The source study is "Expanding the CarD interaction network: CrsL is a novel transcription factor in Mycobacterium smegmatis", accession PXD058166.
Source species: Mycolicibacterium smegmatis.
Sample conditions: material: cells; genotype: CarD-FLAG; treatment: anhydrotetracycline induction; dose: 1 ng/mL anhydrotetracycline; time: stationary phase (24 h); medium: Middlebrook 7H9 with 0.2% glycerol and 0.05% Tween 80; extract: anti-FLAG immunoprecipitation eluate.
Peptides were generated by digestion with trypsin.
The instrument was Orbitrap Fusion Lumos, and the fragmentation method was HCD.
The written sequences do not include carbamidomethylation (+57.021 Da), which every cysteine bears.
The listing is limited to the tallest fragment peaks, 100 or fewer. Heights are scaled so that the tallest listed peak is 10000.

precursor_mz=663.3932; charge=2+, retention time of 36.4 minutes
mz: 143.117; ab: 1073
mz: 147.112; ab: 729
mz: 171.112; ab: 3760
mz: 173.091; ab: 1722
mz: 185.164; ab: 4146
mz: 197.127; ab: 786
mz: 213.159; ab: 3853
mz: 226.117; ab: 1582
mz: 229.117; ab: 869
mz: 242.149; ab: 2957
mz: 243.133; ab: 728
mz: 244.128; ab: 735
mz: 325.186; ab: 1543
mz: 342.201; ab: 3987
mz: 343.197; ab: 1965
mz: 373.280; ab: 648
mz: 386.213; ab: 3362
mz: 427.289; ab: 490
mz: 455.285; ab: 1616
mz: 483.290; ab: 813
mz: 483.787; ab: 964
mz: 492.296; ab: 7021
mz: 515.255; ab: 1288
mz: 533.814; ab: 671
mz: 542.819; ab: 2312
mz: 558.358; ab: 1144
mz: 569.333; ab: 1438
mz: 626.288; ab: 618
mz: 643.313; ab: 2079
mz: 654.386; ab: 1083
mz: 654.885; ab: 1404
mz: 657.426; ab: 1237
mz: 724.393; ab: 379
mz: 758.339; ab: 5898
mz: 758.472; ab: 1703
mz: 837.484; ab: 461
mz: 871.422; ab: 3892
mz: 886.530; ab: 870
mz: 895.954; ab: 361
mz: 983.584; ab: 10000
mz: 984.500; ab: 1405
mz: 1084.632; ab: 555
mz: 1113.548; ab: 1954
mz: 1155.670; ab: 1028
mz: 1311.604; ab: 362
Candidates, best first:
#1 VAATPQTVGQILK | 99%
Modifications: none
Molecular formula: C59H104N16O18
Precursor mass error: +0.3 ppm
Matched intensity: 56%
Backbone bonds with an ion: 9 of 12
Order taken from the database: V1-A2, G9-Q10
Fragment ions:
* 143.117 = a2
* 147.112 = y1
* 171.112 = b2
* 173.091 = int AT
* 226.117 = int PQ
* 242.149 = b3
* 244.128 = int AAT
* 325.186 = b4-H2O
* 343.197 = b4
* 373.280 = y3
* 483.290 = y9-H2O++
* 483.787 = y9-NH3++
* 492.296 = y9++
* 533.814 = y10-H2O++
* 542.819 = y10++
* 558.358 = y5
* 569.333 = y11-H2O++
* 654.386 = precursor-H2O++
* 654.885 = precursor-H2O++ isotope
* 657.426 = y6
* 758.472 = y7
* 886.530 = y8
* 983.584 = y9
* 1084.632 = y10
* 1155.670 = y11
Apparently also in the isolation window: LVELIDQEPGGR, 2+, precursor 663.36. Ions: b2 213.159, b3 342.201, y4 386.213, b4 455.285, y5 515.255, y6 643.313, y7 758.339, y8 871.422, y9 984.500, y10 1113.548